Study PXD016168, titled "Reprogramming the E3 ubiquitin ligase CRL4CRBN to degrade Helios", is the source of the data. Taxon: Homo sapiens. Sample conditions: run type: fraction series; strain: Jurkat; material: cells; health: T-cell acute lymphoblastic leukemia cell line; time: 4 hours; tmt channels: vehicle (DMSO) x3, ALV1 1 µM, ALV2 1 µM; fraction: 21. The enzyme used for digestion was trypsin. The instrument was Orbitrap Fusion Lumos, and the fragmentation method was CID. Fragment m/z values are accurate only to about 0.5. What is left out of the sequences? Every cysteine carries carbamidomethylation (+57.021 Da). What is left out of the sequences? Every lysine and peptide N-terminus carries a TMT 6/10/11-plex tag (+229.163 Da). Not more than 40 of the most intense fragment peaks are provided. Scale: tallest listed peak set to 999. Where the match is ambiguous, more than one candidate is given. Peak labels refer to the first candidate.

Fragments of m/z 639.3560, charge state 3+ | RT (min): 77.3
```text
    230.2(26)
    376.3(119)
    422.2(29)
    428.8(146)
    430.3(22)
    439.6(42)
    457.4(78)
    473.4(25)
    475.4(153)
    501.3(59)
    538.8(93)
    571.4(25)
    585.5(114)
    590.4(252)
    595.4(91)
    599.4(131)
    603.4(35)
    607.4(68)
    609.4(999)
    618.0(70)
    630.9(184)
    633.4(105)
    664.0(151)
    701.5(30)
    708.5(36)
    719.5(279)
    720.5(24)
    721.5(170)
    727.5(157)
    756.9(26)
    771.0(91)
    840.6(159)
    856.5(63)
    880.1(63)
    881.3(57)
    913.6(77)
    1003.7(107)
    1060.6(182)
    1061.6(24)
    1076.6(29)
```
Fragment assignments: 376.3 y1; 428.8 y5^2; 430.3 b2; 473.4 a3; 475.4 y2; 501.3 b3; 538.8 y7^2; 590.4 y3; 595.4 y8^2; 599.4 b9^2; 633.4 precursor-H2O^3; 664.0 b10^2; 701.5 y4-H2O; 708.5 y10^2; 719.5 y4; 720.5 y4 isotope; 721.5 b11^2; 727.5 b5; 771.0 b12^2; 840.6 b6; 856.5 y5; 913.6 y6; 1003.7 b7; 1060.6 b8; 1061.6 b8 isotope; 1076.6 y7
Leading candidate: SIAPEIYGHEDVK
Confidence in the match: 99%
PTMs: only the fixed ones
Elemental formula: C81[13C]8H140N18[15N]2O26
Precursor mass error: +0.3 ppm
Matched intensity: 60%
Cleavages seen: 10 of 12
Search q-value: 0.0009
Species: Homo sapiens
Neutral mass: 1915.046 Da